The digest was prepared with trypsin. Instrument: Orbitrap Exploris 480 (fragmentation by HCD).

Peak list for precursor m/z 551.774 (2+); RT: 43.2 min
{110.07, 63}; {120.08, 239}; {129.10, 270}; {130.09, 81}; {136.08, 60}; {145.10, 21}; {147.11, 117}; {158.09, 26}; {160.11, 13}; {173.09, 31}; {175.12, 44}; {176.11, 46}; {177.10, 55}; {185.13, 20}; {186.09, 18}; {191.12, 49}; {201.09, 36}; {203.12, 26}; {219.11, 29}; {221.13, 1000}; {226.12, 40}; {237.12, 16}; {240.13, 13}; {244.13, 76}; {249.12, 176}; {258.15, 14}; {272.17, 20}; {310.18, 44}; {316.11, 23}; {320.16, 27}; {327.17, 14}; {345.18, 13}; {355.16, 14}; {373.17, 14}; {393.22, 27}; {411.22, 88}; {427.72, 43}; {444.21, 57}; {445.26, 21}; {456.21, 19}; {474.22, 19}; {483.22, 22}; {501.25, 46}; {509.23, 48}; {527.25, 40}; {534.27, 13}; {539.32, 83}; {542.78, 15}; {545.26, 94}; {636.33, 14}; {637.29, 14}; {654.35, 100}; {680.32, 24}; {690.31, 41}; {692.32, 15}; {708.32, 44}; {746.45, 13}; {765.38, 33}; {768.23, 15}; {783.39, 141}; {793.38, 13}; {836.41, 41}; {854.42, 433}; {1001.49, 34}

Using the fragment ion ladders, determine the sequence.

Precursor m/z 551.774 at 2+ works out to 1101.533 Da neutral mass.

The y ions, taken from the C-terminus, build up from water plus a proton (19.018):
y1 147.11: +128.09 = K
y2 310.18: +163.07 = Y
y3 411.22: +101.04 = T
y4 539.32: +128.10 = K
y5 654.35: +115.03 = D
y6 783.39: +129.04 = E
y7 854.42: +71.03 = A
y8 1001.49: +147.07 = F
MH+ - last y ion: 101.05 = T

b-ion ladder, read starting at the N-terminus, from a single proton (1.007):
b2 249.12: +248.11 = a gap that may be F + T (this step gives no order)
b3 320.16: +71.04 = A
b ion 692.32: +372.16 = perhaps W + W
b ion 793.38: +101.06 = T
Remainder from the last b ion to MH+ minus water: 291.15 = a gap that may be K + Y (this step gives no order)

Calculated mass 1101.534 Da; matched peptide TFAEDKTYK.

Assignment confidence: 99%
Peak labels:
- 120.08: immonium F
- 129.10: y1-H2O
- 130.09: y1-NH3
- 136.08: immonium Y
- 147.11: y1
- 173.09: int. AE-CO
- 191.12: int. FA-CO
- 201.09: int. AE
- 219.11: int. FA
- 221.13: a2
- 244.13: int. DK
- 249.12: b2
- 310.18: y2
- 316.11: int. AED
- 320.16: b3
- 327.17: int. DKT-H2O
- 345.18: int. DKT
- 355.16: int. EDK-H2O
- 373.17: int. EDK
- 393.22: y3-H2O
- 411.22: y3
- 427.72: y7 2+
- 444.21: int. AEDK
- 474.22: int. EDKT
- 501.25: y8 2+
- 539.32: y4
- 636.33: y5-H2O
- 654.35: y5
- 692.32: b6
- 765.38: y6-H2O
- 783.39: y6
- 793.38: b7
- 836.41: y7-H2O
- 854.42: y7
- 1001.49: y8